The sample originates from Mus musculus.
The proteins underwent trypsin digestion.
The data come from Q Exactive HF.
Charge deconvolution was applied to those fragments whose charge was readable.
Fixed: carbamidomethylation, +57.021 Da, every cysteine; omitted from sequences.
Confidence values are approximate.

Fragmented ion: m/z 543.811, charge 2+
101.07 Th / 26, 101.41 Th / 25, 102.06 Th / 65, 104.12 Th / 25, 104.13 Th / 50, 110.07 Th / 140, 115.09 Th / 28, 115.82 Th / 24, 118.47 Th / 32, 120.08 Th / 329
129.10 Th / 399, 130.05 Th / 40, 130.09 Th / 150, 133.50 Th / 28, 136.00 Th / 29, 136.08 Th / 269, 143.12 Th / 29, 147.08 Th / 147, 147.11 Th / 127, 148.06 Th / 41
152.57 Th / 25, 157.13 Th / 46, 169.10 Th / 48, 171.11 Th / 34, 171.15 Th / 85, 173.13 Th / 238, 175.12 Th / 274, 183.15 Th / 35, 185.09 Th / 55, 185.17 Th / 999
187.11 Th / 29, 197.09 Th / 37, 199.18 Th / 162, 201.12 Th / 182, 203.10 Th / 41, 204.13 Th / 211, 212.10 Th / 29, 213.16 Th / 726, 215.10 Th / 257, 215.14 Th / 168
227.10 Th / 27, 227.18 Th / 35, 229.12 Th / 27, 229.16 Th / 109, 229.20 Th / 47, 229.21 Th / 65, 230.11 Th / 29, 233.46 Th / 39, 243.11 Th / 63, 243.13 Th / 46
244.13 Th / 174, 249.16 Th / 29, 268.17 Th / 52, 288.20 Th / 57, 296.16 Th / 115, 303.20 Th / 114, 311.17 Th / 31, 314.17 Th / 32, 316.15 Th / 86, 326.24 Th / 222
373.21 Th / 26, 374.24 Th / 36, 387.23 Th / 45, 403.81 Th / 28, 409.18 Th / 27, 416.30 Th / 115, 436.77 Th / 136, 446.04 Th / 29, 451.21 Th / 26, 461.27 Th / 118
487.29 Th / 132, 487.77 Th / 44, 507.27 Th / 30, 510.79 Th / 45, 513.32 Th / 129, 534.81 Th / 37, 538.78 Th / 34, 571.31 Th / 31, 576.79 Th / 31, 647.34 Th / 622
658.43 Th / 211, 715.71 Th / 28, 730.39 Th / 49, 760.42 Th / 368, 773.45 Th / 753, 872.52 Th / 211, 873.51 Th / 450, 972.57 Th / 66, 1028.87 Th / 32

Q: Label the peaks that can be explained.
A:
m/z 773.45: y6
m/z 175.12: y1
m/z 215.10: b2
m/z 658.43: y5
m/z 872.52: y7
m/z 436.77: y7^2
m/z 487.29: y8^2
m/z 296.16: b3-H2O
m/z 416.30: y3
m/z 316.15: internal-TVD
m/z 102.06: immonium E
m/z 288.20: y2
m/z 387.23: y6^2
m/z 197.09: b2-H2O
m/z 534.81: precursor-H2O^2
m/z 314.17: b3
m/z 187.11: a2

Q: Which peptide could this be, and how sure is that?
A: (ac)-ATVDLEKLR (confident, 99%)